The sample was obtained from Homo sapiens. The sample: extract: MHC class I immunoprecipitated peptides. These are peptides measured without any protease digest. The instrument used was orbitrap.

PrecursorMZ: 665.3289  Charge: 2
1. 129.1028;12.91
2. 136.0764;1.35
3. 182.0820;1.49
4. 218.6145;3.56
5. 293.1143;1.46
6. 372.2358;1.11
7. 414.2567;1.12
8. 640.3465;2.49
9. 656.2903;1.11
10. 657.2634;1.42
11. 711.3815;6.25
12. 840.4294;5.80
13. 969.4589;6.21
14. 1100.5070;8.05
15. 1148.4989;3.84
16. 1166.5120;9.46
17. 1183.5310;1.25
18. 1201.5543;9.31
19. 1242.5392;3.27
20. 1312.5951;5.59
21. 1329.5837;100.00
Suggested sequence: KTMEEASKRSY 99%
Formula: C55H92N16O20S | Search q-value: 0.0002 | Protein match: Glycylpeptide N-tetradecanoyltransferase 1 (NMT1, P30419) | Protein positions: 107-117 | Taxon: Homo sapiens | Observed mass: 1328.643 Da
Peak identities: 136.0764 immonium Y; 182.0820 y1; 372.2358 internal SKR; 640.3465 y5; 711.3815 y6; 840.4294 y7; 969.4589 y8; 1100.5070 y9; 1183.5310 y10-H2O; 1201.5543 y10